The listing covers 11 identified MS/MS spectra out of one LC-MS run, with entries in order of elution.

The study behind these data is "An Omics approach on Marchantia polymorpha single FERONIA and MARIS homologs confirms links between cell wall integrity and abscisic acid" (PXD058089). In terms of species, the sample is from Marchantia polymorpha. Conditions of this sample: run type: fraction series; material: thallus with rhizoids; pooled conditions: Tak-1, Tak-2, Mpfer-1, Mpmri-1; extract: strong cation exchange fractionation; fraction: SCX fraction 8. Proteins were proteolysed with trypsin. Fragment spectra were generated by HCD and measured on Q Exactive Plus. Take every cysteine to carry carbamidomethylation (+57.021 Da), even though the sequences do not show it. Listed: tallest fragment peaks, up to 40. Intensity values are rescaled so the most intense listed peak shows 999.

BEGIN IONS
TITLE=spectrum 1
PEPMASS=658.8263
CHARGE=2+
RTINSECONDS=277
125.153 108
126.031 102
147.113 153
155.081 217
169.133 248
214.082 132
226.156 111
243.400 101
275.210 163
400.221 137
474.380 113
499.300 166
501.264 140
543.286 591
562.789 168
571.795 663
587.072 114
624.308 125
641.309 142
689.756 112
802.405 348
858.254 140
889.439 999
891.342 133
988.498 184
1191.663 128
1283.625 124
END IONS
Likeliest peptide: SSGPVSTSDSHKK, 0.99
Calculated mass: 1315.6368 Da | Precursor error: +0.9 ppm | Bonds covered: 8 of 12 | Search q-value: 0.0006 | Protein: Proton pump-interactor 1 (AXG93_4280s1100, A0A176WN40)
Peak labels: 147.113 -> y_1, 155.081 -> int. GP, 214.082 -> b_3-H2O, 275.210 -> y_2, 499.300 -> y_4, 543.286 -> y_10^2, 562.789 -> y_11-H2O^2, 571.795 -> y_11^2, 802.405 -> y_7, 889.439 -> y_8, 988.498 -> y_9

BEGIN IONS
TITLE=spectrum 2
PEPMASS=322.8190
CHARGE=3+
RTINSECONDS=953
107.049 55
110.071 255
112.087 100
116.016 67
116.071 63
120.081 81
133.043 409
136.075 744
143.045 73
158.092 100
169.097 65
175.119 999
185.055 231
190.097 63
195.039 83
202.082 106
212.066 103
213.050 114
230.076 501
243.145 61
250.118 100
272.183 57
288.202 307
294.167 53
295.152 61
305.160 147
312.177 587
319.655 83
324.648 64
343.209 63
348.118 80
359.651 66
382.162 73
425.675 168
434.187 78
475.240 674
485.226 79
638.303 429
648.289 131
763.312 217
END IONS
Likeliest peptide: VDNYYHR, 0.99
Calculated mass: 965.4355 Da | Precursor error: -0.4 ppm | Bonds covered: 5 of 6 | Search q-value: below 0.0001 | Protein: Branched-chain-amino-acid aminotransferase (AXG93_3719s1140, A0A176VQ00)
Peak labels: 110.071 -> H immonium, 112.087 -> R-NH3 immonium, 136.075 -> Y immonium, 158.092 -> y_1-NH3, 175.119 -> y_1, 202.082 -> int. DN-CO, 230.076 -> int. DN, 294.167 -> y_2-H2O, 295.152 -> y_2-NH3, 312.177 -> y_2, 319.655 -> y_4^2, 425.675 -> y_6-NH3^2, 434.187 -> y_6^2, 475.240 -> y_3, 638.303 -> y_4

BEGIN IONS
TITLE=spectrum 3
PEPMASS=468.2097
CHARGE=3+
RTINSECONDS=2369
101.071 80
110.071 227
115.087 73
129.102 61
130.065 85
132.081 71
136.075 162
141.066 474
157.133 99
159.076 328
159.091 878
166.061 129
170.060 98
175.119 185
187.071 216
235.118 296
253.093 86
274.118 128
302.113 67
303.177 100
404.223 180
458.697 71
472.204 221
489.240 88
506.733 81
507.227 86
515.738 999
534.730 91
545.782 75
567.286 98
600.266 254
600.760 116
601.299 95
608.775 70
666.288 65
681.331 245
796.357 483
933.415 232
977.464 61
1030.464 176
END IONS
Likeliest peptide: ADWPHDNYTQR, 0.99
Calculated mass: 1401.6062 Da | Precursor error: +0.8 ppm | Bonds covered: 10 of 10 | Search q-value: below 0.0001 | Protein: Glutamate decarboxylase (Mp_5g24130, A0AAF6BLQ4)
Peak labels: 101.071 -> Q immonium, 110.071 -> H immonium, 136.075 -> Y immonium, 159.076 -> a_2, 159.091 -> W immonium, 175.119 -> y_1, 187.071 -> b_2, 235.118 -> int. PH, 253.093 -> int. HD, 274.118 -> int. DW-CO, 302.113 -> int. DW, 303.177 -> y_2, 404.223 -> y_3, 458.697 -> y_7-NH3^2, 506.733 -> y_8-H2O^2, 507.227 -> y_8-NH3^2, 515.738 -> y_8^2, 567.286 -> y_4, 600.266 -> y_9-NH3^2, 608.775 -> y_9^2, 666.288 -> y_10^2, 681.331 -> y_5, 796.357 -> y_6, 933.415 -> y_7, 1030.464 -> y_8

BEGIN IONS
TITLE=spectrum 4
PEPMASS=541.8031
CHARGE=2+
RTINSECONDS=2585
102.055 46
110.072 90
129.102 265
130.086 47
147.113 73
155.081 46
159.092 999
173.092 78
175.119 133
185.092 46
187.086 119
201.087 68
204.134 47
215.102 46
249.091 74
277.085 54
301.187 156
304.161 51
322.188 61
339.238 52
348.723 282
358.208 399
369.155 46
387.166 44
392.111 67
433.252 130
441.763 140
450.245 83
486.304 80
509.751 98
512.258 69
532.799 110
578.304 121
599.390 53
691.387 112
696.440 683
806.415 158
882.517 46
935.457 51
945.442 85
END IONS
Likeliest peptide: EAWPLKPGGK, 0.99
Calculated mass: 1081.5920 Da | Precursor error: -0.4 ppm | Bonds covered: 7 of 9 | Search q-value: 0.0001 | Protein: Aspartyl aminopeptidase (AXG93_1712s1670, A0A176VZ18)
Peak labels: 102.055 -> a_1, 129.102 -> y_1-H2O, 130.086 -> y_1-NH3, 147.113 -> y_1, 155.081 -> int. PG, 159.092 -> W immonium, 173.092 -> a_2, 201.087 -> b_2, 204.134 -> y_2, 339.238 -> int. PLK, 348.723 -> y_7^2, 358.208 -> y_4, 369.155 -> b_3-H2O, 387.166 -> b_3, 433.252 -> y_8-NH3^2, 441.763 -> y_8^2, 486.304 -> y_5, 532.799 -> precursor-H2O^2, 599.390 -> y_6, 696.440 -> y_7, 882.517 -> y_8

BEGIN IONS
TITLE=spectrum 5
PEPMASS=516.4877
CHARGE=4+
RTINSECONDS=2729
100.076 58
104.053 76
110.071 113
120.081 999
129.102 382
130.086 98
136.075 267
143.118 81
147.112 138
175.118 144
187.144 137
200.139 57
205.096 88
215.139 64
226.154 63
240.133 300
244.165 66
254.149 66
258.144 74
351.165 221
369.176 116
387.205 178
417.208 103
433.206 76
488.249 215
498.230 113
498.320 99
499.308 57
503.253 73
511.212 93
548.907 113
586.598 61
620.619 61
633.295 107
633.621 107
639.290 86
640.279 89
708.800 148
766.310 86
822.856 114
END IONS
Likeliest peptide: FGTILDHDDTDTDRGEGAK, 0.99
Calculated mass: 2061.9239 Da | Precursor error: -1.1 ppm | Bonds covered: 8 of 18 | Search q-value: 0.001
Peak labels: 110.071 -> H immonium, 120.081 -> F immonium, 129.102 -> y_1-H2O, 130.086 -> y_1-NH3, 147.112 -> y_1, 187.144 -> int. TI-CO, 200.139 -> y_2-H2O, 205.096 -> b_2, 215.139 -> int. TI, 258.144 -> y_3-NH3, 417.208 -> y_8^2, 511.212 -> y_14^3, 548.907 -> y_15^3, 586.598 -> y_16^3, 639.290 -> y_18^3, 708.800 -> y_13^2, 766.310 -> y_14^2, 822.856 -> y_15^2

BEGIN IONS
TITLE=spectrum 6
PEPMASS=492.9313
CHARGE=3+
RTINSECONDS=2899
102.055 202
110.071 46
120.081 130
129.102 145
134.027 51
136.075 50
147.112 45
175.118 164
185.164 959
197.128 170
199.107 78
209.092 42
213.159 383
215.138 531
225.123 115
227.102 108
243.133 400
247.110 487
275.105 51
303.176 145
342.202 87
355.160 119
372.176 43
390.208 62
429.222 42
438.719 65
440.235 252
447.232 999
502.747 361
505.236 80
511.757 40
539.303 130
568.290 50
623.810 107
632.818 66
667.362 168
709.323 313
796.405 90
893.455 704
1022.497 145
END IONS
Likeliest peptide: VLEIEPEQVHQR, 0.99
Calculated mass: 1475.7732 Da | Precursor error: -0.8 ppm | Bonds covered: 10 of 11 | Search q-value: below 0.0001 | Protein: fructose-bisphosphatase (AXG93_2015s1180, A0A176W444)
Peak labels: 102.055 -> E immonium, 110.071 -> H immonium, 175.118 -> y_1, 185.164 -> a_2, 199.107 -> int. EP-CO, 209.092 -> int. EP-H2O, 213.159 -> b_2, 215.138 -> int. LE-CO, 225.123 -> int. LE-H2O, 227.102 -> int. EP, 243.133 -> int. LE, 303.176 -> y_2, 342.202 -> b_3, 355.160 -> int. PEQ, 372.176 -> int. EIE, 438.719 -> y_7-NH3^2, 440.235 -> y_3, 447.232 -> y_7^2, 502.747 -> y_8-H2O^2, 511.757 -> y_8^2, 539.303 -> y_4, 568.290 -> y_9^2, 623.810 -> y_10-H2O^2, 632.818 -> y_10^2, 667.362 -> y_5, 796.405 -> y_6, 893.455 -> y_7, 1022.497 -> y_8

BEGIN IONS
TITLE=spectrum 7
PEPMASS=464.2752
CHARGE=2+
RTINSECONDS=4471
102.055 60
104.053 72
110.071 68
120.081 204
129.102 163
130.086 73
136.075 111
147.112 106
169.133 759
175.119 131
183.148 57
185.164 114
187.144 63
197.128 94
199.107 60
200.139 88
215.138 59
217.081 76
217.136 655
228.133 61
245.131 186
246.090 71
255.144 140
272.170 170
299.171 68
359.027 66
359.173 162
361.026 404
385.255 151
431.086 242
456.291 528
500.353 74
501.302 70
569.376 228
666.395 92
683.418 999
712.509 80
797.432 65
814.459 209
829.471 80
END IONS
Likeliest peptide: LMNLALPR, 0.99
Calculated mass: 926.5372 Da | Precursor error: -1.4 ppm | Bonds covered: 7 of 7 | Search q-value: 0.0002 | Protein: Large ribosomal subunit protein uL5c (AXG93_3256s1100, A0A176VLP2)
Peak labels: 104.053 -> M immonium, 175.119 -> y_1, 200.139 -> int. NL-CO, 217.136 -> a_2, 228.133 -> int. NL, 245.131 -> b_2, 246.090 -> int. MN, 255.144 -> y_2-NH3, 272.170 -> y_2, 299.171 -> int. NLA, 359.173 -> b_3, 385.255 -> y_3, 456.291 -> y_4, 569.376 -> y_5, 666.395 -> y_6-NH3, 683.418 -> y_6, 797.432 -> y_7-NH3, 814.459 -> y_7

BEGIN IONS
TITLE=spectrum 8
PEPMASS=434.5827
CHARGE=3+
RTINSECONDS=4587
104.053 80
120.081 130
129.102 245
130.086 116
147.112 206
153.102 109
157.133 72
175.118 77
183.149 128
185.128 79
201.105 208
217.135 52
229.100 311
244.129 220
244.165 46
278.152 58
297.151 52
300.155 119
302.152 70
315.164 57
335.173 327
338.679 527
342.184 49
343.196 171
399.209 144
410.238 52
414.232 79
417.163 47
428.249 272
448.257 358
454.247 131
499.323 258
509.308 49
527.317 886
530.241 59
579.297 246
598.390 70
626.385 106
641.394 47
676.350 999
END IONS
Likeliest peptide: KDALVVPMIGMK, 0.99
Calculated mass: 1300.7247 Da | Precursor error: +1.2 ppm | Bonds covered: 10 of 11 | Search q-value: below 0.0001
Peak labels: 104.053 -> M immonium, 129.102 -> y_1-H2O, 130.086 -> y_1-NH3, 147.112 -> y_1, 157.133 -> int. AL-CO, 185.128 -> int. AL, 201.105 -> int. PM-CO, 229.100 -> int. PM, 244.129 -> b_2, 278.152 -> y_2, 297.151 -> b_3-H2O, 300.155 -> int. DAL, 302.152 -> int. MIG, 315.164 -> b_3, 335.173 -> y_3, 338.679 -> y_6^2, 342.184 -> int. PMI, 410.238 -> b_4-H2O, 428.249 -> b_4, 448.257 -> y_4, 499.323 -> a_5, 509.308 -> b_5-H2O, 527.317 -> b_5, 530.241 -> int. PMIGM, 579.297 -> y_5, 598.390 -> a_6, 626.385 -> b_6, 676.350 -> y_6

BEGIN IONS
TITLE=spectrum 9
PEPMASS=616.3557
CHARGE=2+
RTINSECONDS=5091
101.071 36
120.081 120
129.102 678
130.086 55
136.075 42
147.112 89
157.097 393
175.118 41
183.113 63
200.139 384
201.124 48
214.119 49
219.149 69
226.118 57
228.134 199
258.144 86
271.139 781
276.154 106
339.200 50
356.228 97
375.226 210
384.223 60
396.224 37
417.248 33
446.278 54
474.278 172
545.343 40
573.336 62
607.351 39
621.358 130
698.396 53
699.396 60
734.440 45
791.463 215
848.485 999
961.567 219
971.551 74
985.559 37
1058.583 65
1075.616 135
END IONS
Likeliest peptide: GVNLGGLFVVEK, 0.99
Calculated mass: 1230.6972 Da | Precursor error: -0.3 ppm | Bonds covered: 9 of 11 | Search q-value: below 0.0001 | Protein: glucan 1,3-beta-glucosidase (MARPO_0023s0008, A0A2R6XC23)
Peak labels: 120.081 -> F immonium, 129.102 -> a_2, 130.086 -> y_1-NH3, 147.112 -> y_1, 157.097 -> b_2, 200.139 -> int. NL-CO, 214.119 -> int. VN, 228.134 -> int. NL, 258.144 -> y_2-H2O, 271.139 -> b_3, 276.154 -> y_2, 356.228 -> a_4, 375.226 -> y_3, 384.223 -> b_4, 417.248 -> int. GLFV, 607.351 -> precursor-H2O^2, 621.358 -> y_5, 734.440 -> y_6, 791.463 -> y_7, 848.485 -> y_8, 961.567 -> y_9, 1058.583 -> y_10-NH3, 1075.616 -> y_10

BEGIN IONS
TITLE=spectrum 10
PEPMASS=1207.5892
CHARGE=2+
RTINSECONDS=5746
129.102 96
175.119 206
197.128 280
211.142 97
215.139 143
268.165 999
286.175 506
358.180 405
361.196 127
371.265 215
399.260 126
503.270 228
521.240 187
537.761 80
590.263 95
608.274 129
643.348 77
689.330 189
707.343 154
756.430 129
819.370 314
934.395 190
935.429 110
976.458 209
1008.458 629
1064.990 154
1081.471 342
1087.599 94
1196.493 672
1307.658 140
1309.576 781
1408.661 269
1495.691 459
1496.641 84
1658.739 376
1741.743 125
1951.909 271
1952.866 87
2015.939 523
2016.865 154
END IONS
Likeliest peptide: LTALPLM[+15.9949]YSVIDFDNSDAAWR, 0.99
Calculated mass: 2413.1624 Da | Precursor error: +0.6 ppm | Bonds covered: 14 of 20 | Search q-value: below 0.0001
Peak labels: 175.119 -> y_1, 197.128 -> b_2-H2O, 211.142 -> int. LP, 215.139 -> b_2, 268.165 -> b_3-H2O, 286.175 -> b_3, 358.180 -> int. PLM[+15.9949], 361.196 -> y_2, 371.265 -> a_4, 399.260 -> b_4, 503.270 -> y_4, 521.240 -> int. PLM[+15.9949]Y, 608.274 -> int. PLM[+15.9949]YS, 707.343 -> int. PLM[+15.9949]YSV, 756.430 -> b_7, 819.370 -> y_7, 934.395 -> y_8, 976.458 -> y_17-CH4SO^2, 1008.458 -> y_17^2, 1064.990 -> y_18^2, 1081.471 -> y_9, 1087.599 -> b_10-H2O, 1196.493 -> y_10, 1309.576 -> y_11, 1408.661 -> y_12, 1495.691 -> y_13, 1658.739 -> y_14, 1951.909 -> y_17-CH4SO, 2015.939 -> y_17

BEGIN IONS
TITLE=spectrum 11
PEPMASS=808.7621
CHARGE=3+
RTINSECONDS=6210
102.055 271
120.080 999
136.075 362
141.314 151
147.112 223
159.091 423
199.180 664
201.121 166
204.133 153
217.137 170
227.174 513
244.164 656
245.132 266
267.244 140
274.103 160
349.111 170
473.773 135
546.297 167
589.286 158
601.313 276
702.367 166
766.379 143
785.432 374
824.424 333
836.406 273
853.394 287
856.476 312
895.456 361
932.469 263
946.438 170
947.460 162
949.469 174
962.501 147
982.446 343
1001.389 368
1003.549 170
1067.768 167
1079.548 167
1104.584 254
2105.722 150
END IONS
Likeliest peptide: IIYGGDLAEFLQTFAAIIEDPK, 0.90
Calculated mass: 2423.2624 Da | Precursor error: +0.8 ppm | Bonds covered: 10 of 21 | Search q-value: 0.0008
Peak labels: 102.055 -> E immonium, 120.080 -> F immonium, 136.075 -> Y immonium, 147.112 -> y_1, 199.180 -> a_2, 227.174 -> b_2, 244.164 -> y_2, 601.313 -> y_5, 785.432 -> y_7, 856.476 -> y_8, 932.469 -> b_9, 1003.549 -> y_9, 1079.548 -> b_10, 1104.584 -> y_10